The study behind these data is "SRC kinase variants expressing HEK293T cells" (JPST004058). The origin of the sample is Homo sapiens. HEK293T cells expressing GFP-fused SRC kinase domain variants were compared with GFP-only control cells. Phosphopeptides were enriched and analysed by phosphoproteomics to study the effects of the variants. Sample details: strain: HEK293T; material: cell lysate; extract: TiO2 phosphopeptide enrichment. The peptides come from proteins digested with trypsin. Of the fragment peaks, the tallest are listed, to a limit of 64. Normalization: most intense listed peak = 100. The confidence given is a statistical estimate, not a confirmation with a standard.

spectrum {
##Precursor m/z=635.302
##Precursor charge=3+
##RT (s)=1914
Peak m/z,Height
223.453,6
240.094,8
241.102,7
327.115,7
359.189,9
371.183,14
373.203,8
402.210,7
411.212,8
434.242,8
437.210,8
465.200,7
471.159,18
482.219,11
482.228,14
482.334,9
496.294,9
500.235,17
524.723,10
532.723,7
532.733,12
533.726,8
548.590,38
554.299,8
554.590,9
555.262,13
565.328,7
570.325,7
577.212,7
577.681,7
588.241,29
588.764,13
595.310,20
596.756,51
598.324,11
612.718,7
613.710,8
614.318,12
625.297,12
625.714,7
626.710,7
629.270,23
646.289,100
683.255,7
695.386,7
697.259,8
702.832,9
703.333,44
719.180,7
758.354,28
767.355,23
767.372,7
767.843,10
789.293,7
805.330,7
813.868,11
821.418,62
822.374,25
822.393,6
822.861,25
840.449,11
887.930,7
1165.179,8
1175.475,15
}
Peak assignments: 359.189 y3; 625.297 y5; 821.418 y7; 411.212 y7(2+); 532.723 y8(2+); 596.756 y9(2+); 646.289 y10(2+); 702.832 y11(2+); 767.355 y12(2+); 554.590 y13(3+); 887.930 y14(2+); 500.235 b4; 840.449 b7; 402.210 y7-18(2+); 1175.475 y9-17; 588.241 y9-17(2+); 758.354 y12-18(2+); 822.374 y13-18(2+); 822.861 y13-17(2+); 482.228 b4-18; 595.310 b5-18
Peptide: ELQELVQY[+79.9663]PVEHPDK (prob. 0.99)
Modifications: phosphorylation on Y8 | Formula: C82H127N20O30P | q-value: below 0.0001 | Protein match: Transitional endoplasmic reticulum ATPase (VCP, P55072) | Protein positions: 488-502 | Organism: Homo sapiens | Measured neutral mass: 1902.884 Da | Stretches of unproven order: P9-V10, E11-H12, P13-K15